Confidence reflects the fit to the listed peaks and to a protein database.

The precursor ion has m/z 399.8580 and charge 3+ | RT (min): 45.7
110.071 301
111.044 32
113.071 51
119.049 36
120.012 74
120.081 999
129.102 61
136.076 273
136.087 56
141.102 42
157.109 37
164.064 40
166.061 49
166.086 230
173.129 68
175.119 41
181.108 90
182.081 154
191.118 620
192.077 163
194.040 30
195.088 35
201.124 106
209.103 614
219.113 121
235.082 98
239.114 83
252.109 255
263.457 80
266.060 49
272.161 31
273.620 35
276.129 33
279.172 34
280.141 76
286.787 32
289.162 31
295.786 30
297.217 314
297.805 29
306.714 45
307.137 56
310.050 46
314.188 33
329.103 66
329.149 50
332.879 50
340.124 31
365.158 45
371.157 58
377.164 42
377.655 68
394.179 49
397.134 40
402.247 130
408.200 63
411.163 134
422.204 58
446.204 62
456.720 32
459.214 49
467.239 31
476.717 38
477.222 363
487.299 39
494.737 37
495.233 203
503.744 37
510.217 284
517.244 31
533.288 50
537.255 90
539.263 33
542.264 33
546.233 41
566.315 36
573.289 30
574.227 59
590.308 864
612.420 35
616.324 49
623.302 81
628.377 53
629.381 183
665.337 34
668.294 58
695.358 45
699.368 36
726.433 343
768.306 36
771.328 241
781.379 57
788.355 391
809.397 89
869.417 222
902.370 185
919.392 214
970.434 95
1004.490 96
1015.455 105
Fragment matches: {"y(1)": 166.086, "y(2)": 279.172, "y(4)": 566.315, "y(5)": 695.358, "y(6)": 809.397, "y(8)++": 542.264, "b(2)": 252.109, "b(3)++": 195.088, "b(6)": 788.355, "b(7)": 919.392, "b(2)-NH3": 235.082, "b(3)-H2O": 371.157, "b(6)-NH3": 771.328, "b(7)-NH3": 902.370, "b(8)-NH3": 1015.455, "precursor-NH3+++": 394.179, "int HNER": 537.255, "imm. H": 110.071, "imm. F": 120.081}
Plausible peptides:
1) NHHNERMLF: 0.99
Formula: C51H76N18O14S
Theoretical neutral mass: 1196.5509 Da
Bond coverage: 8 of 8
Observed mass: 1196.552 Da
Probable co-eluting peptide: AHAQSIGMNRL, charge 3, m/z 399.88; its peaks: b(2) 209.103, b(3) 280.141, y(3) 402.247, b(4) 408.200, b(5) 495.233, y(4) 533.288, y(5) 590.308, b(7) 665.337

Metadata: Species: Homo sapiens. The sample: material: primary tumor tissue (colon); clinical group: colorectal adenocarcinoma; extract: HLA class I peptides (W6/32 immunoprecipitation). No protease was added before measurement. The instrument in this experiment was Orbitrap Ascend.